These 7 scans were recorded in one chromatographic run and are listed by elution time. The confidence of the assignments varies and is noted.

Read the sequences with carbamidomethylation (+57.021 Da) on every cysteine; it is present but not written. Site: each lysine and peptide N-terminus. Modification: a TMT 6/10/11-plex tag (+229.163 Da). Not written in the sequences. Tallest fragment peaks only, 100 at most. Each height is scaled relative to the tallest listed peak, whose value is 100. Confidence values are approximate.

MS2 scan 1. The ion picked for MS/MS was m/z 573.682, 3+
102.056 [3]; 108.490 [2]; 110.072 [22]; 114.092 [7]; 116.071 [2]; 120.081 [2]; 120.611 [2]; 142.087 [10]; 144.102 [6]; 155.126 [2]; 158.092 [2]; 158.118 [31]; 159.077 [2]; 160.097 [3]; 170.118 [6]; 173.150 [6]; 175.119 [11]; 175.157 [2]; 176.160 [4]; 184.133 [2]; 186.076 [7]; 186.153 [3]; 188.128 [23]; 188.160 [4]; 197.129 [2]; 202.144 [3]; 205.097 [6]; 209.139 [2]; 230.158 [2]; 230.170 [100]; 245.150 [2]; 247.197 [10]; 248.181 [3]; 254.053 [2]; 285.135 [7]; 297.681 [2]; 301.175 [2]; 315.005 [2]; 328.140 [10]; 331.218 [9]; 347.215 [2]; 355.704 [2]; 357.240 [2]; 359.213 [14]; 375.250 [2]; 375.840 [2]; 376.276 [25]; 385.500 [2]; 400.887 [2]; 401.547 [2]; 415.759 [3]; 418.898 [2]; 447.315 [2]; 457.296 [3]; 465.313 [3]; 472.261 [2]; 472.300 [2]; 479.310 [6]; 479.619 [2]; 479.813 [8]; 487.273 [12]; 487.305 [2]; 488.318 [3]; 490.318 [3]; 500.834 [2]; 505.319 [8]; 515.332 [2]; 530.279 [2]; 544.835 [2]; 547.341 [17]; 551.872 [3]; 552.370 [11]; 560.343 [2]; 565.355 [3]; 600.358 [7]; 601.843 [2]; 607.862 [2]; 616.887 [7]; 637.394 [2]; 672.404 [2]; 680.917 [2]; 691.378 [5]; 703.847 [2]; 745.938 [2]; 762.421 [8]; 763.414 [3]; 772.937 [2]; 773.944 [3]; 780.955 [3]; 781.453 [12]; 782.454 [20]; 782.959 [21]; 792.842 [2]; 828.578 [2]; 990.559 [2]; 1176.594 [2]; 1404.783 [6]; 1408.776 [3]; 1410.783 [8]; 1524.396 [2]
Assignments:
m/z 376.276: y1
m/z 505.319: y2
m/z 691.378: y4
m/z 762.421: y5
m/z 560.343: y6^2
m/z 616.887: y7^2
m/z 680.917: y8^2
m/z 359.213: b1
m/z 487.273: b2
m/z 600.358: b3
m/z 479.310: b4^2
m/z 607.862: b7^2
m/z 487.305: y2-H2O
m/z 672.404: y8-NH3^2
m/z 331.218: a1
m/z 102.056: immonium E
m/z 230.170: intact tag
m/z 479.813: b4^2 iso1
Peptide: EQIKAGEEK
Confidence: 99%
Formula: C67[13C]12H134N15[15N]3O23
Monoisotopic mass: 1718.0183 Da
Cleavages seen: 7 of 8

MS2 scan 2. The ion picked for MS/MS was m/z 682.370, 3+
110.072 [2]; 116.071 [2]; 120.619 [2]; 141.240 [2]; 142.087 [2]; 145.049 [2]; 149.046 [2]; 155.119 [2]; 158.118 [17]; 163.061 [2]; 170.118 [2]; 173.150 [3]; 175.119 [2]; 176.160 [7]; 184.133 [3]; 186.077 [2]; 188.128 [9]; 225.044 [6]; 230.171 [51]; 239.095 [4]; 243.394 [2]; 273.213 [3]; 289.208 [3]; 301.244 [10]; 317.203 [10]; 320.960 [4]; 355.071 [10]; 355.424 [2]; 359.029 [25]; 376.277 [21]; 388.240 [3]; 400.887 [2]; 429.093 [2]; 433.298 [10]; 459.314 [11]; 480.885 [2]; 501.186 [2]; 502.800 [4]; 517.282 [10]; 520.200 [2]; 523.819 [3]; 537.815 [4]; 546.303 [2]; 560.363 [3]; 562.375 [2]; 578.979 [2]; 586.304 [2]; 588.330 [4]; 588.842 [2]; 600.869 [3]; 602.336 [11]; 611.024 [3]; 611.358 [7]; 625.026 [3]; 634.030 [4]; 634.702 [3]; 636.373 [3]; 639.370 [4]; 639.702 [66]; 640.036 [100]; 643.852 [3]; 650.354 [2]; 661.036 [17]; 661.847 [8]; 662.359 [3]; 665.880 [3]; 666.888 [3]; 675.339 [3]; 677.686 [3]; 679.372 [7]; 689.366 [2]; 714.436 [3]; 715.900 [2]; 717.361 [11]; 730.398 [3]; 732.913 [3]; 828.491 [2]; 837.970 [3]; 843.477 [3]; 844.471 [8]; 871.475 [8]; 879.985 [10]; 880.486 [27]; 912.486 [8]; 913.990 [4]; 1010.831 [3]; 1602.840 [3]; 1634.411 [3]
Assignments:
m/z 376.277: y1
m/z 317.203: b1
m/z 388.240: b2
m/z 517.282: b3
m/z 717.361: b5
m/z 537.815: b6^2
m/z 602.336: b7^2
m/z 459.314: y2-CH4SO
m/z 560.363: y3-CH4SO
m/z 289.208: a1
m/z 689.366: a5
m/z 661.036: prec-CH4SO^3
m/z 230.171: intact tag
Peptide: SAEAEKEM(+15.99)ATM(+15.99)K
Confidence: 80%

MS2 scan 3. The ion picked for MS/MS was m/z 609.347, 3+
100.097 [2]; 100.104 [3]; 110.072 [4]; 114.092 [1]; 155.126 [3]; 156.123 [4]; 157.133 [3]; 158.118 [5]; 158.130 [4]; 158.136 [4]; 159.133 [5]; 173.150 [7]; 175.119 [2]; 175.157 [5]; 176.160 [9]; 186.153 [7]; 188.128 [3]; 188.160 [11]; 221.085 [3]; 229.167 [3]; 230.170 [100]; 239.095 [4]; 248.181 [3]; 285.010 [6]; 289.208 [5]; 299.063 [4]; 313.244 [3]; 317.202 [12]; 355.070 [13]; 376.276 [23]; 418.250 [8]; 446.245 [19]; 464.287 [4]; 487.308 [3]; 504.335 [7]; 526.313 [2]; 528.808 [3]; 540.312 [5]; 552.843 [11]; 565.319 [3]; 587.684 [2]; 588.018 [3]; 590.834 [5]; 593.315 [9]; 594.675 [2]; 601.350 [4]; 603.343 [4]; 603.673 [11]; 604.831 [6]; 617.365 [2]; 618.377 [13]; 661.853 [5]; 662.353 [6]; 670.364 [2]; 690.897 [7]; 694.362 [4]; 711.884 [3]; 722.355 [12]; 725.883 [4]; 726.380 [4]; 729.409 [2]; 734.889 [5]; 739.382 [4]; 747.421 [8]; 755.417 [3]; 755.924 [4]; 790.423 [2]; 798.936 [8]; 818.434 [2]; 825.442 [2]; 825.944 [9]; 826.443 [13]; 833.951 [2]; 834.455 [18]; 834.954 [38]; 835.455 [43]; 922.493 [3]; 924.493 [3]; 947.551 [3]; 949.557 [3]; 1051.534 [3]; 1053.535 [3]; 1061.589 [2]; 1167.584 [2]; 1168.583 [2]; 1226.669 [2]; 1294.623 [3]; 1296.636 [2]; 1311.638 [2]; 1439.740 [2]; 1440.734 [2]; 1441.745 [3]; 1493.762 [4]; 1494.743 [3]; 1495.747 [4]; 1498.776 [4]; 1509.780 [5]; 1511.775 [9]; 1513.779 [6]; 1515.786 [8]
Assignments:
m/z 376.276: y1
m/z 504.335: y2
m/z 618.377: y3
m/z 747.421: y4
m/z 552.843: y5^2
m/z 617.365: y6^2
m/z 690.897: y7^2
m/z 755.417: y8^2
m/z 317.202: b1
m/z 446.245: b2
m/z 593.315: b3
m/z 722.355: b4
m/z 540.312: b5^2
m/z 604.831: b6^2
m/z 661.853: b7^2
m/z 725.883: b8^2
m/z 487.308: y2-NH3
m/z 601.350: y3-NH3
m/z 729.409: y4-H2O
m/z 289.208: a1
m/z 418.250: a2
m/z 565.319: a3
m/z 694.362: a4
m/z 603.343: prec-H2O^3
m/z 603.673: prec-NH3^3
m/z 230.170: intact tag
m/z 662.353: b7^2 iso1
m/z 726.380: b8^2 iso1
m/z 755.924: y8^2 iso1
Peptide: SEFEKENQK
Confidence: 99%
Formula: C72[13C]12H135N16[15N]3O25
Monoisotopic mass: 1825.0190 Da
Cleavages seen: 8 of 8

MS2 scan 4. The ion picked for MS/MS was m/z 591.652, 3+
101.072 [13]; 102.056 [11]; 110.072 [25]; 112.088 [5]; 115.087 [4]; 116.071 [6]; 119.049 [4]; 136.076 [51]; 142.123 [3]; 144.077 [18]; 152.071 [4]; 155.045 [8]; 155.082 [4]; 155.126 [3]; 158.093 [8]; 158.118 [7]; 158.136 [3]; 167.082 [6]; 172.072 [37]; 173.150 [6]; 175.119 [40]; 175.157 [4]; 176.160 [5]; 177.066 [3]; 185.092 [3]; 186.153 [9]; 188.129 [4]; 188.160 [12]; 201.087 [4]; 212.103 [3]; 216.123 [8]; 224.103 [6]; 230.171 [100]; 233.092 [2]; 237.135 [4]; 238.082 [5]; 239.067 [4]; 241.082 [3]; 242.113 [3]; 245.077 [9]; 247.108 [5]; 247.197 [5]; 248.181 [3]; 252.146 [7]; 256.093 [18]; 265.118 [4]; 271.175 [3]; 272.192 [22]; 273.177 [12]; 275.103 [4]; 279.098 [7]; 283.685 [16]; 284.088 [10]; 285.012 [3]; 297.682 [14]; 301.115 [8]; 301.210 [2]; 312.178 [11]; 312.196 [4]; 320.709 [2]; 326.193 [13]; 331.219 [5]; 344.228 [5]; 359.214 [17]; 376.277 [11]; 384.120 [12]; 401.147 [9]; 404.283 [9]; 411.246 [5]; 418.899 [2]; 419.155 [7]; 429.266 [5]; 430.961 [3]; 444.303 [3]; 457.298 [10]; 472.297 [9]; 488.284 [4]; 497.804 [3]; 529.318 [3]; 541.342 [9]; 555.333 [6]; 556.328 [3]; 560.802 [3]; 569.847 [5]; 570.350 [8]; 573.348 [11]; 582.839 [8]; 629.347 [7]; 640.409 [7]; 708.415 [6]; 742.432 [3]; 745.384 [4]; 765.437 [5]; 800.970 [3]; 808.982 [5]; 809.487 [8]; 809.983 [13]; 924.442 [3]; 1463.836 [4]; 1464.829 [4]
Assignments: none made
Peptide: no confident match

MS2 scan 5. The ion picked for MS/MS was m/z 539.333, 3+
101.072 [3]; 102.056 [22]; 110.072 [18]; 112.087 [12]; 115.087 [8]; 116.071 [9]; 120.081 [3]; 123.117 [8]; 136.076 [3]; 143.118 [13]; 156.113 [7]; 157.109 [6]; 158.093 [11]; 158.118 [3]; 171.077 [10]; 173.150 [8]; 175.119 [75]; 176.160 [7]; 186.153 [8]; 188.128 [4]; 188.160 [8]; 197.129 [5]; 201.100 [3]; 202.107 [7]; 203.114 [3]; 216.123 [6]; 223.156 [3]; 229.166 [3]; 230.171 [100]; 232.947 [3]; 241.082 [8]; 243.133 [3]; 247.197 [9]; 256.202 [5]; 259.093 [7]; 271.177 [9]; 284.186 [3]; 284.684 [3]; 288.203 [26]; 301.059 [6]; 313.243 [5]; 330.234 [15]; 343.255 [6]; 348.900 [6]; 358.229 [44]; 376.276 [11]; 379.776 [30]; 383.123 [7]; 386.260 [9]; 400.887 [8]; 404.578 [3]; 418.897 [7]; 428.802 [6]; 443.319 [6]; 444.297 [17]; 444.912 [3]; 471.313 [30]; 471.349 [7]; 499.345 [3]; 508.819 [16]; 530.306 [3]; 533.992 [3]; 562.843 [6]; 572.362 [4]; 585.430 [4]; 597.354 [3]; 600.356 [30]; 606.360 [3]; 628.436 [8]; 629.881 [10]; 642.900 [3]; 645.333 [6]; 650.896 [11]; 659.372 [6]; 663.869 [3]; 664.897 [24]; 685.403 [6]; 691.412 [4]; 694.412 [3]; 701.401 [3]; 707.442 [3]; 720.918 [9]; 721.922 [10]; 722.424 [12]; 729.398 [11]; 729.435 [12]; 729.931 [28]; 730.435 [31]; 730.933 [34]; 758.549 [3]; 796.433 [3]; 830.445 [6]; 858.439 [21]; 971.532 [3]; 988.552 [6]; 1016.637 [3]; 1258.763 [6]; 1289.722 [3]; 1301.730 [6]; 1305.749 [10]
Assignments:
m/z 175.119: y1
m/z 288.203: y2
m/z 758.549: y4
m/z 379.776: y4^2
m/z 444.297: y5^2
m/z 1016.637: y6
m/z 508.819: y6^2
m/z 1258.763: y8
m/z 629.881: y8^2
m/z 358.229: b1
m/z 600.356: b3
m/z 729.398: b4
m/z 858.439: b5
m/z 971.532: b6
m/z 664.897: b7^2
m/z 157.109: y1-H2O
m/z 158.093: y1-NH3
m/z 271.177: y2-NH3
m/z 628.436: y3-NH3
m/z 330.234: a1
m/z 572.362: a3
m/z 701.401: a4
m/z 830.445: a5
m/z 729.435: internal-EELK
m/z 101.072: immonium Q
m/z 102.056: immonium E
m/z 112.087: immonium R-NH3
m/z 230.171: intact tag
Peptide: QELEELKIR
Confidence: 85%
Close rivals: QLEEELKIR (prob. 10%)
Formula: C66[13C]8H128N16[15N]2O21
Monoisotopic mass: 1614.9711 Da
Cleavages seen: 7 of 8

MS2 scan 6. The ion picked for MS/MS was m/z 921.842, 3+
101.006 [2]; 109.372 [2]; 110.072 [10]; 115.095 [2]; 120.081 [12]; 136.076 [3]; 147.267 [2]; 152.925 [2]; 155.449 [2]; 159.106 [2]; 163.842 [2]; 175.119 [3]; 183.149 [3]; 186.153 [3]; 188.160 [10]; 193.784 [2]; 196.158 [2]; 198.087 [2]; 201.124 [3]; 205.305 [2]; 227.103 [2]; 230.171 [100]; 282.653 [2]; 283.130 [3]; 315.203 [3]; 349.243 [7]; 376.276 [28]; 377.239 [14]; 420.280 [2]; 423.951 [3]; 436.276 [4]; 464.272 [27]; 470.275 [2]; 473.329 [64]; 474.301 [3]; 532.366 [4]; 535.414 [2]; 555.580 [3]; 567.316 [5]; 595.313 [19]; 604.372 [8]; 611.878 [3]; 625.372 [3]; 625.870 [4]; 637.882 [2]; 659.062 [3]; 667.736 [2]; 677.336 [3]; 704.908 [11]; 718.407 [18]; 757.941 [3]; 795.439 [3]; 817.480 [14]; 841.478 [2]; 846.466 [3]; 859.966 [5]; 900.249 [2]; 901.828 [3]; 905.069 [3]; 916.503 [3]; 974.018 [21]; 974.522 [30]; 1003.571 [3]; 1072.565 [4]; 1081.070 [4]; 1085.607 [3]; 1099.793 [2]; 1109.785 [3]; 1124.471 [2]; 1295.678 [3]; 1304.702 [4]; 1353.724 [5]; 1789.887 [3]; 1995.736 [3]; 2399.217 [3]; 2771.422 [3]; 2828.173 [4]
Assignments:
m/z 376.276: y1
m/z 473.329: y2
m/z 604.372: y3
m/z 718.407: y4
m/z 817.480: y5
m/z 377.239: b1
m/z 464.272: b2
m/z 595.313: b3
m/z 625.372: b7^2
m/z 795.439: b11^2
m/z 859.966: b12^2
m/z 916.503: b13^2
m/z 974.018: b14^2
m/z 349.243: a1
m/z 436.276: a2
m/z 567.316: a3
m/z 201.124: internal-SL
m/z 227.103: internal-PE
m/z 120.081: immonium F
m/z 230.171: intact tag
m/z 625.870: b7^2 iso1
m/z 974.522: b14^2 iso1
Peptide: FSMPSLKGEGPELDVNMPK
Confidence: 99%
Formula: C115[13C]12H206N25[15N]3O35S2
Monoisotopic mass: 2762.4955 Da
Cleavages seen: 12 of 18

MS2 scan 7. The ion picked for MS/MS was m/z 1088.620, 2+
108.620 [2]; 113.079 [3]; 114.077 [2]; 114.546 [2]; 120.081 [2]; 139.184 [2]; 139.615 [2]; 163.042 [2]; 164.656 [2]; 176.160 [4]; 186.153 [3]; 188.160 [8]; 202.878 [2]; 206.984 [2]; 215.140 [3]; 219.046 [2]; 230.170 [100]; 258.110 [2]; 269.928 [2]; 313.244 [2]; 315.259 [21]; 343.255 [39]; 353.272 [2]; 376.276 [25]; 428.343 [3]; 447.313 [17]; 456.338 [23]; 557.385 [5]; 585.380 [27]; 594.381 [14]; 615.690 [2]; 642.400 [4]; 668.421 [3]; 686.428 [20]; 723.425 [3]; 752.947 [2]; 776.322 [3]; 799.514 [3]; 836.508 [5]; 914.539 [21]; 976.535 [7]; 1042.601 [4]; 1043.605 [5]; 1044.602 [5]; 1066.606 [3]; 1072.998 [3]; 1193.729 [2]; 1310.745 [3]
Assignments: none made
Peptide: no confident match

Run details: The sample is from Mus musculus. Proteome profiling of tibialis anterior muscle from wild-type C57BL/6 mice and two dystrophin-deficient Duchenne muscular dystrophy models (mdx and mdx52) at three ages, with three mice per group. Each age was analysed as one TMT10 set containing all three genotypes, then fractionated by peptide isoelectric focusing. Recorded for this sample: strain: C57BL/6 background; material: tibialis anterior muscle; health: mixed: healthy and Duchenne muscular dystrophy models; time: 16 weeks of age; multiplexed genotypes: wild type, mdx, mdx52 (3 mice each); fraction: IEF fraction 70. The digest was prepared with trypsin. Spectra were recorded on Q Exactive using HCD fragmentation.